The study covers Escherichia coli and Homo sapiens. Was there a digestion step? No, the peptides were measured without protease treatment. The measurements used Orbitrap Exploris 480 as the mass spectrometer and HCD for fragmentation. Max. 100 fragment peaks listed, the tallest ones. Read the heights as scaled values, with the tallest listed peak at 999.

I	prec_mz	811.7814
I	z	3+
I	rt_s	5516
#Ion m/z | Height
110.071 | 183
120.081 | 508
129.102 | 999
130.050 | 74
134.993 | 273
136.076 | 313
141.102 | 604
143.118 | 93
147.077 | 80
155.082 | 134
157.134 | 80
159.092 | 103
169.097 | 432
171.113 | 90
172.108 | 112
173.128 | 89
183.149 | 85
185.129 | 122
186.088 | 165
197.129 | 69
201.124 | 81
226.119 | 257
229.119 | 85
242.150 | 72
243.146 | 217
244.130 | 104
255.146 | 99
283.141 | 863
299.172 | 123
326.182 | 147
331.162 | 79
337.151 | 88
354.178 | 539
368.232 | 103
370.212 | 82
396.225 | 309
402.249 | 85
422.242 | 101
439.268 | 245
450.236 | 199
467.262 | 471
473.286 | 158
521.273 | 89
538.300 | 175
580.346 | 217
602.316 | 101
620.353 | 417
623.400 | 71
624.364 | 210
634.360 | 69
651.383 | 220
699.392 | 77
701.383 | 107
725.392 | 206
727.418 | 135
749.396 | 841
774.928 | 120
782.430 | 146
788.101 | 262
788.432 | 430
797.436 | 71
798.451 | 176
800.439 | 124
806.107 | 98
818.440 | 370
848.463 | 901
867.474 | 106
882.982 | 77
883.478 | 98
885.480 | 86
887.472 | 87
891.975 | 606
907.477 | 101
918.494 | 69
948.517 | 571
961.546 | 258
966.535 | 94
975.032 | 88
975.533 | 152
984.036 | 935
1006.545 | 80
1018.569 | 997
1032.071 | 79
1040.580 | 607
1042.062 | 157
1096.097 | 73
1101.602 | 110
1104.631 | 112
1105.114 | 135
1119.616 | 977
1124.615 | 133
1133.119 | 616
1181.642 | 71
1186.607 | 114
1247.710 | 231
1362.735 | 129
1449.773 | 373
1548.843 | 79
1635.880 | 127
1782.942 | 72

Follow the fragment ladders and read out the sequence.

Precursor (3+) at m/z 811.7814: neutral mass 2432.322 Da.

y-ion ladder, read starting at the C-terminus, from H2O plus a proton (19.018):
y(n) 402.249: +383.231 = an unread stretch
y(n) 473.286: +71.037 = A
y(n) 620.353: +147.067 = F
y(n) 749.396: +129.043 = E
y(n) 848.463: +99.067 = V
y(n) 961.546: +113.083 = L/I
y(n) 1018.569: +57.023 = G
y(n) 1119.616: +101.047 = T
y(n) 1247.710: +128.094 = K
y(n) 1362.735: +115.025 = D
y(n) 1449.773: +87.038 = S
y(n) 1548.843: +99.070 = V
y(n) 1635.880: +87.037 = S
y(n) 1782.942: +147.062 = F
Gap between the last y ion and the whole peptide (MH+): 650.39 = an unread stretch

The b-ion series, read from the N-terminus, with a start of 1.007 (one proton):
b2 169.097: +168.090 = a mass that would fit A + P
b3 226.119: +57.022 = G
b4 354.178: +128.059 = Q
b5 467.262: +113.084 = L/I
b6 538.300: +71.038 = A
b7 651.383: +113.083 = L/I
b8 798.451: +147.068 = F
b9 885.480: +87.029 = S
b(n) 1186.607: +301.127 = an unread stretch

Result: [168.090 Da]GQLALFSVSDKTGLVEFA[383.231 Da], incomplete where a mass is shown. L = Leu or Ile.

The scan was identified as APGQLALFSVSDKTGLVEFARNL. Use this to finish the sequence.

The gap of 168.090 is AP, calculated 168.090.
The gap of 383.231 is RNL, calculated 383.228.
Calculated mass 2432.306 Da; observed 2432.322 Da.

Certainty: 90%
Fragment annotation: imm(F) 120.081, a2 141.102, internal-GL-CO 143.118, internal-PG 155.082, internal-LA-CO 157.134, b2 169.097, internal-GL 171.113, internal-LA 185.129, internal-GQ 186.088, b3 226.119, y2-NH3 229.119, internal-QL 242.150, internal-DK 244.130, internal-PGQ 283.141, internal-GQL 299.172, a4 326.182, internal-SDK 331.162, b4-NH3 337.151, b4 354.178, internal-GQLA 370.212, internal-PGQL 396.225, y3 402.249, a5 439.268, b5-NH3 450.236, b5 467.262, y4 473.286, b6-NH3 521.273, b6 538.300, internal-PGQLAL 580.346, y5 620.353, y11++ 624.364, b7-NH3 634.360, b7 651.383, y13++ 725.392, y6 749.396, y14++ 774.928, y22+++ 788.101, y22+++ iso1 788.432, b8 798.451, p-NH3+++ 806.107, y15++ 818.440, y7 848.463, b9-H2O 867.474, b9 885.480, y16++ 891.975, y17++ 948.517, y8 961.546, b10-H2O 966.535, y18-H2O++ 975.032, y18-H2O++ iso1 975.533, y18++ 984.036, y9 1018.569, y19-NH3++ 1032.071, y19++ 1040.580, y20-NH3++ 1096.097, y10-H2O 1101.602, y10 1119.616, y21++ 1133.119, y22++ 1181.642, b12 1186.607, y11 1247.710, y12 1362.735, y13 1449.773, y14 1548.843, y15 1635.880, y16 1782.942